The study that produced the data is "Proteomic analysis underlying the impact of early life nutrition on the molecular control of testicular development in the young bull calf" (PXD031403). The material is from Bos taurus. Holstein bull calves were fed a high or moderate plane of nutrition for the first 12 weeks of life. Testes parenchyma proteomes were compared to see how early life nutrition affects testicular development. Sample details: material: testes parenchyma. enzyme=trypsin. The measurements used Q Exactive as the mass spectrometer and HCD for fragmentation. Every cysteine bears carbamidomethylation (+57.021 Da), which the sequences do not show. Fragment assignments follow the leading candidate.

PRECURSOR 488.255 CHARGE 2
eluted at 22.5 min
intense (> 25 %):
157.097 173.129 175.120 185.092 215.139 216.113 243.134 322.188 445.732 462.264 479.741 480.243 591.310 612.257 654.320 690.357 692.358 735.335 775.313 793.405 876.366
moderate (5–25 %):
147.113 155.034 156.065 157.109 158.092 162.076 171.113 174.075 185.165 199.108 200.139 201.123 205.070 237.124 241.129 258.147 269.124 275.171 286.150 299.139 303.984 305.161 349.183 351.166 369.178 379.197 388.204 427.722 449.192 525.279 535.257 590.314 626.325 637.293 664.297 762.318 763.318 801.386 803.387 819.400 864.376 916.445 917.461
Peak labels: y1 +R (175.120); y2 +F (322.188); y6 (690.357); y7 +E (819.400); b2 +RE (286.150); b5 +PAA (525.279); b6 +E (654.320); b7 +F (801.386); y1-H2O (157.109); y1-NH3 (158.092); y2-NH3 (305.161); b2-NH3 (269.124); b6-NH3 (637.293); a6 (626.325); parent-NH3(2+) (479.741); internal EPAA (369.178); parent-NH3(2+) M+1 (480.243)
Assignment: REPAAEFR (0.99)
PTMs: none
Elemental formula: C42H66N14O13
Bonds covered: 5 of 7
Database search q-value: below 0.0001
From protein: LDL receptor related protein associated protein 1 (LRPAP1, A0A3Q1MD85)
Organism: Bos taurus
Order not fixed by the main ion series: P3-A5
Likely co-fragmented peptide: LEAEMEQK, charge 2, m/z 489.23; its peaks: y1 (147.113); b2 (243.134); y2 (275.171); y4 (535.257); y5 (664.297); y6 (735.335); y7 (864.376)